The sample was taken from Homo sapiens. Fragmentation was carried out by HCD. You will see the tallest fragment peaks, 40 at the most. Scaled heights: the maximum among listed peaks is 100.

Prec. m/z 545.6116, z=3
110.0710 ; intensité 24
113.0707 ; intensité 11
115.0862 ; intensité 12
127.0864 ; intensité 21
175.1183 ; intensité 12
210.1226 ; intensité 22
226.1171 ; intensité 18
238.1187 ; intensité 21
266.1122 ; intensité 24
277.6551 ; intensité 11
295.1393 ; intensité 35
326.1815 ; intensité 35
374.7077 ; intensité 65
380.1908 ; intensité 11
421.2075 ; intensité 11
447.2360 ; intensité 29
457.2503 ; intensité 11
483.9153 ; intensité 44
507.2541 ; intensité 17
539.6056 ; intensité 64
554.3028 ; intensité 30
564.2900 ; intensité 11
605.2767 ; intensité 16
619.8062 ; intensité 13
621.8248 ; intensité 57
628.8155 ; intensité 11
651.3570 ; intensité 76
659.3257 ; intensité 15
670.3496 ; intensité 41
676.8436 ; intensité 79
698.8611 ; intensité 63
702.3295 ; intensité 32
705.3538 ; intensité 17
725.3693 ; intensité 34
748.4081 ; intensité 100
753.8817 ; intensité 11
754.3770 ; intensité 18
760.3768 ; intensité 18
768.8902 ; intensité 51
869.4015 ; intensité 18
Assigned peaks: y1 +R (175.1183); y4 +PQG (457.2503); y5 +P (554.3028); y5^2 (277.6551); y6 +P (651.3570); y6^2 (326.1815); y7 +P (748.4081); y7^2 (374.7077); y11^2 (564.2900); y13^2 +PQ (676.8436); y14^2 +P (725.3693); y14^3 (483.9153); y15^2 +G (753.8817); b4 (380.1908); y12-NH3^2 (619.8062); b3-NH3 (266.1122); b9-H2O (869.4015); parent-H2O^3 (539.6056); PQ internal (226.1171); PQQGGH internal (605.2767); H immonium (110.0710); y15^2+i (754.3770)
Proposed peptide: QGPPQQGGHPPPPQGR
How sure: 0.99
Modified residues: none
Chemical formula: C70H107N25O21
Calculated mass: 1633.8073 Da
Source protein: Salivary acidic proline-rich phosphoprotein 1/2 (PRH1, P02810)
Residues whose order the peaks leave open: Q6-H9, P13-G15